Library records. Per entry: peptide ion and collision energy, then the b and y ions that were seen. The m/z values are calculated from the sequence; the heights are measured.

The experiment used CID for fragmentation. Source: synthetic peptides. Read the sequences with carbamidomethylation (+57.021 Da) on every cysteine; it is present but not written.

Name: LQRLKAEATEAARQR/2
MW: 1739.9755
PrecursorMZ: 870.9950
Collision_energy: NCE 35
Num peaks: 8
601.353 312 y5
710.467 62 b6
719.910 312 b13^2
783.939 999 b14^2
831.443 125 y7
839.510 687 b7
902.480 312 y8
1140.637 500 b10

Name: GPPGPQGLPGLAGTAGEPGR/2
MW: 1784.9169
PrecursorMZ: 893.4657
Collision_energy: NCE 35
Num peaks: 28
329.193 120 y3
515.257 50 y5
534.267 70 b6
586.294 40 y6
591.289 60 b7
687.342 220 y7
704.373 320 b8
739.392 120 y16^2
744.363 130 y8
801.425 10 b9
815.401 130 y9
816.429 460 y18^2
858.447 20 b10
864.955 90 y19^2
928.485 10 y10
971.531 40 b11
985.506 30 y11
1042.568 60 b12
1082.559 999 y12
1099.589 10 b13
1195.643 50 y13
1200.637 20 b14
1252.664 120 y14
1271.674 30 b15
1457.738 90 b17
1477.776 30 y16
1534.797 40 y17
1631.850 100 y18

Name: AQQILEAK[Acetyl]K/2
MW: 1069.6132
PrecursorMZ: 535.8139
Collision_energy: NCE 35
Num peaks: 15
200.103 300 b2
315.695 10 y5^2
317.218 250 y2
328.162 350 b3
388.255 420 y3
436.266 240 y7^2
441.246 450 b4
500.295 60 y8^2
517.298 749 y4
554.330 260 b5
630.382 999 y5
683.372 260 b6
743.466 589 y6
754.409 280 b7
871.525 899 y7

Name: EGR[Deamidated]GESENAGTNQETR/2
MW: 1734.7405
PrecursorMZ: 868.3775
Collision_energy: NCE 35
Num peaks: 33
276.167 80 y2
344.156 40 b3
405.209 140 y3
494.702 150 b10^2
495.734 30 y9^2
530.221 30 b5
533.268 190 y4
602.247 10 b12^2
603.771 20 y11^2
617.253 10 b6
647.311 330 y5
696.803 60 y13^2
730.798 30 b14^2
746.295 40 b7
748.358 190 y6
775.346 120 y14^2
781.322 20 b15^2
803.856 70 y15^2
805.380 999 y7
860.338 110 b8
876.417 350 y8
931.375 100 b9
988.397 30 b10
990.460 410 y9
1089.444 40 b11
1119.503 140 y10
1203.487 40 b12
1206.535 430 y11
1331.546 20 b13
1335.577 60 y12
1392.599 310 y13
1460.588 40 b14
1561.636 30 b15

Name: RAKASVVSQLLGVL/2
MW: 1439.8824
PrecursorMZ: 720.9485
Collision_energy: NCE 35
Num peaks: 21
228.146 20 b2
356.240 20 b3
401.276 30 y4
427.278 50 b4
464.272 20 b9^2
514.360 70 y5
520.814 110 b10^2
577.356 200 b11^2
605.867 400 b12^2
607.379 20 y12^2
613.378 90 b6
642.419 20 y6
655.401 999 b13^2
712.446 200 b7
799.478 30 b8
828.519 10 y8
927.587 90 y9
1040.621 140 b10
1153.705 30 b11
1210.727 40 b12
1213.751 30 y12